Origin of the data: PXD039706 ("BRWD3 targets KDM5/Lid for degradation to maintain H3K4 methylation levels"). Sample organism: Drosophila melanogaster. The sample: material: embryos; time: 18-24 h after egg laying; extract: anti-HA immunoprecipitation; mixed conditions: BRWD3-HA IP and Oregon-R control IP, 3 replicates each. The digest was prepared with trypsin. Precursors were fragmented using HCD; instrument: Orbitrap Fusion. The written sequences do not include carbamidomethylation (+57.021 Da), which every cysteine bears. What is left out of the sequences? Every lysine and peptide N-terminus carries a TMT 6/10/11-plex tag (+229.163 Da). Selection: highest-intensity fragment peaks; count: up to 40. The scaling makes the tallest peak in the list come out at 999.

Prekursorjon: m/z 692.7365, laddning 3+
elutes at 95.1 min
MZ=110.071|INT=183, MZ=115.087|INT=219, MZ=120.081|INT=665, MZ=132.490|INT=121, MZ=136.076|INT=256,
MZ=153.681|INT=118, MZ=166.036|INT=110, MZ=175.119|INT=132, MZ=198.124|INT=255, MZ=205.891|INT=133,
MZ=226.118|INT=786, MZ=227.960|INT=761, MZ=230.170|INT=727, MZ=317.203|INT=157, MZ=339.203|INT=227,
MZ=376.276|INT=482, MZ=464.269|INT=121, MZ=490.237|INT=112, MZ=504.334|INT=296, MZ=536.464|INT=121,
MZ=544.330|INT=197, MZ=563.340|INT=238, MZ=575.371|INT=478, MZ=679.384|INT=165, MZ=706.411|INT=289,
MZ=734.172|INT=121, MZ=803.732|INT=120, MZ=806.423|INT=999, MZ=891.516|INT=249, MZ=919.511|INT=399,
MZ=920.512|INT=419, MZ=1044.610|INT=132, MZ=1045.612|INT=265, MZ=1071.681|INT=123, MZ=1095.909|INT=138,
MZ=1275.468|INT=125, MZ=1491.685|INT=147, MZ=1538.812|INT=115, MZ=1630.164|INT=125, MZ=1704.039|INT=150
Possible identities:
- SFVENLLPQLMAQK, very strong, 99%
Modifications: only the fixed ones
Monoisotopic mass: 2075.1855 Da
Precursor mass error: +1.1 ppm
Share of listed intensity explained: 54%
Cleavages seen: 10 of 13
Residues the ladder does not order: E4-N5, P8-L10
Assigned peaks:
MZ=110.071|INT=183 = unknown, MZ=115.087|INT=219 = unknown, MZ=120.081|INT=665 = imm(F), MZ=132.490|INT=121 = unknown, MZ=136.076|INT=256 = unknown,
MZ=153.681|INT=118 = unknown, MZ=166.036|INT=110 = unknown, MZ=175.119|INT=132 = unknown, MZ=198.124|INT=255 = unknown, MZ=205.891|INT=133 = unknown,
MZ=226.118|INT=786 = unknown, MZ=227.960|INT=761 = unknown, MZ=230.170|INT=727 = intact tag, MZ=317.203|INT=157 = b1, MZ=339.203|INT=227 = internal-LPQ,
MZ=376.276|INT=482 = y1, MZ=464.269|INT=121 = b2, MZ=490.237|INT=112 = unknown, MZ=504.334|INT=296 = y2, MZ=536.464|INT=121 = unknown,
MZ=544.330|INT=197 = unknown, MZ=563.340|INT=238 = b3, MZ=575.371|INT=478 = y3, MZ=679.384|INT=165 = unknown, MZ=706.411|INT=289 = y4,
MZ=734.172|INT=121 = unknown, MZ=803.732|INT=120 = unknown, MZ=806.423|INT=999 = b5, MZ=891.516|INT=249 = a6, MZ=919.511|INT=399 = b6,
MZ=920.512|INT=419 = b6 iso1, MZ=1044.610|INT=132 = y7, MZ=1045.612|INT=265 = unknown, MZ=1071.681|INT=123 = unknown, MZ=1095.909|INT=138 = unknown,
MZ=1275.468|INT=125 = unknown, MZ=1491.685|INT=147 = unknown, MZ=1538.812|INT=115 = unknown, MZ=1630.164|INT=125 = unknown, MZ=1704.039|INT=150 = unknown